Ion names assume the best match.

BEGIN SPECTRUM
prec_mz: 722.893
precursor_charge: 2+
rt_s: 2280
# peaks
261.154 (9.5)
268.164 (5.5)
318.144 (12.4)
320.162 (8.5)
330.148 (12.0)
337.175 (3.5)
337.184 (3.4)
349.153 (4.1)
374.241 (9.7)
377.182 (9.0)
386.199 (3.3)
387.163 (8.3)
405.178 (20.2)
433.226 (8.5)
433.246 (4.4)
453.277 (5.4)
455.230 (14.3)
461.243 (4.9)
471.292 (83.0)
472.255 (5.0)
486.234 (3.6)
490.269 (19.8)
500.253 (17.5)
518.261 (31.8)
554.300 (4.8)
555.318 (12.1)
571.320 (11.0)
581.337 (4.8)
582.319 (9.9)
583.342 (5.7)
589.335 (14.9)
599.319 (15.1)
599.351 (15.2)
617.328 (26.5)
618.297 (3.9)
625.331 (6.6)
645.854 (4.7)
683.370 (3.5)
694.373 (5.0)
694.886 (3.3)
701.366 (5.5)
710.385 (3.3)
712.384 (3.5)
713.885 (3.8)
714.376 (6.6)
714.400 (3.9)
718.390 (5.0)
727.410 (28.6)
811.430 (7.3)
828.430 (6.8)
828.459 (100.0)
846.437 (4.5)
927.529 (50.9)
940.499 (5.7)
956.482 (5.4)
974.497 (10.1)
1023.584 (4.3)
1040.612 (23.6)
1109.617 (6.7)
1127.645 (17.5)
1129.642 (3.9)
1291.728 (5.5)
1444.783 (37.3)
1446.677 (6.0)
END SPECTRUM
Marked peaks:
261.154 → y3
374.241 → y4
471.292 → y5
599.351 → y6
727.410 → y7
828.459 → y8
927.529 → y9
1040.612 → y10
1127.645 → y11
645.854 → y12^2
318.144 → b3
405.178 → b4
518.261 → b5
617.328 → b6
846.437 → b8
974.497 → b9
582.319 → y6-NH3
710.385 → y7-NH3
811.430 → y8-NH3
1023.584 → y10-NH3
555.318 → y11-H2O^2
387.163 → b4-H2O
500.253 → b5-H2O
599.319 → b6-H2O
828.430 → b8-H2O
956.482 → b9-H2O
377.182 → a4
490.269 → a5
589.335 → a6
713.885 → precursor-H2O^2
714.376 → precursor-NH3^2
1444.783 → precursor
268.164 → internal PLG
461.243 → internal PYSL
Ranking:
  GPYSLVTQQPLGGK | 0.99
Formula: C65H105N17O20; Calculated mass: 1443.7722 Da; Explained intensity: 79%; Backbone bonds with an ion: 10 of 13; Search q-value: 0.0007; Source protein: DNA-directed RNA polymerase subunit beta (rpoB, B8GZW7); Position in protein: 1263-1276; Protein's organism: Caulobacter vibrioides; Precursor neutral mass: 1443.771 Da; Order taken from the database: G1-P2, G12-K14

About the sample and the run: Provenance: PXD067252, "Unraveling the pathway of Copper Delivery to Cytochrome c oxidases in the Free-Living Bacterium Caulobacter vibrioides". Origin (species): Caulobacter vibrioides NA1000. Experimental condition: strain: NA1000; material: whole cells. Proteolysis: trypsin. The data come from timsTOF Pro.